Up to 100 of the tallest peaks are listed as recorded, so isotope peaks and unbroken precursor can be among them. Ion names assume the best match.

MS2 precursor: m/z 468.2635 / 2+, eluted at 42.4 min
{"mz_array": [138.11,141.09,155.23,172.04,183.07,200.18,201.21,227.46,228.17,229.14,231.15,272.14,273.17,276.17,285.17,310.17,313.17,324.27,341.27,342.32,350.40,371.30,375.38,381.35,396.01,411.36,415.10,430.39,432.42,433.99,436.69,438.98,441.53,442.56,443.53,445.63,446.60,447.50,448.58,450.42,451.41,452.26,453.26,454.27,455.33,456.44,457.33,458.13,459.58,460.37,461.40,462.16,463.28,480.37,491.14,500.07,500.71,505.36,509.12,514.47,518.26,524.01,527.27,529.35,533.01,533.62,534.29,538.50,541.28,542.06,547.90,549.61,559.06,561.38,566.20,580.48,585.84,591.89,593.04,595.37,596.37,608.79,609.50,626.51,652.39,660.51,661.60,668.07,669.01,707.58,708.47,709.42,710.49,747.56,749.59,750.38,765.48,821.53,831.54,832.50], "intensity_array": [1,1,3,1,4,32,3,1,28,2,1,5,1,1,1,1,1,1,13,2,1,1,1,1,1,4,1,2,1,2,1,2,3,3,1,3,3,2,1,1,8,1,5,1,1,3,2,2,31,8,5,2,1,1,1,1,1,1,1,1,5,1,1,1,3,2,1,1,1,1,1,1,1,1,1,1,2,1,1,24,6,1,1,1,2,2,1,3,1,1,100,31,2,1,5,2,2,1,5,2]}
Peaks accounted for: -
Leading candidate: unknown
Measured neutral mass: 934.512 Da

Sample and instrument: Sample source (organism): Mus musculus. Cleavage enzyme: trypsin. Instrument: Orbitrap Fusion ETD (fragmentation by CID). Low-resolution MS/MS; allow 0.5 m/z on fragment masses.